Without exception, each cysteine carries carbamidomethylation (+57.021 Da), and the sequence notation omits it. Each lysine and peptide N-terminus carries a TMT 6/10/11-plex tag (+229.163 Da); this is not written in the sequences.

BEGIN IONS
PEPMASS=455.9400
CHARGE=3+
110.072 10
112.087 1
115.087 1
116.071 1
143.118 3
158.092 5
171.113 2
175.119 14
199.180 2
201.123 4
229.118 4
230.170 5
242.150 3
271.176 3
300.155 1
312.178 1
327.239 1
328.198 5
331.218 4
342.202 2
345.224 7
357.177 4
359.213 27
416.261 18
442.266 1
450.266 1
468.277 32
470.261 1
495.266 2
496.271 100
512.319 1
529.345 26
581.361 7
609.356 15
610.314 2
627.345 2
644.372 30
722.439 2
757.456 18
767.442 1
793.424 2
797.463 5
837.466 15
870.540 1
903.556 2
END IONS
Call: EHILDIAGIR [99%]
Modifications: only the fixed ones
Chemical formula: C58[13C]4H105N16[15N]O17
Theoretical neutral mass: 1364.7979 Da
Intensity explained: 94%
Bond coverage: 8 of 9
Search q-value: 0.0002
Observed mass: 1364.798 Da
Peaks accounted for:
110.072 imm H
112.087 imm R-NH3
143.118 int GI-CO
158.092 y1-NH3
171.113 int GI
175.119 y1
201.123 int LD-CO
229.118 int LD
230.170 cleaved tag
242.150 int IAG
271.176 y2-NH3
300.155 int DIA
328.198 y3-NH3
331.218 a1
342.202 int ILD
345.224 y3
357.177 int DIAG
359.213 b1
416.261 y4
450.266 p-NH3+++
468.277 a2
496.271 b2
512.319 y5-NH3
529.345 y5
581.361 a3
609.356 b3
627.345 y6-NH3
644.372 y6
722.439 b4
757.456 y7
837.466 b5
870.540 y8

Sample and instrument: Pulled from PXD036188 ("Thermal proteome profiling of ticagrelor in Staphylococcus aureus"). The sample is from Staphylococcus aureus. Sample details: tmt mix: ticagrelor doses and temperatures (2D thermal proteome profiling). Enzyme used for proteolysis: trypsin. Source instrument: Q Exactive.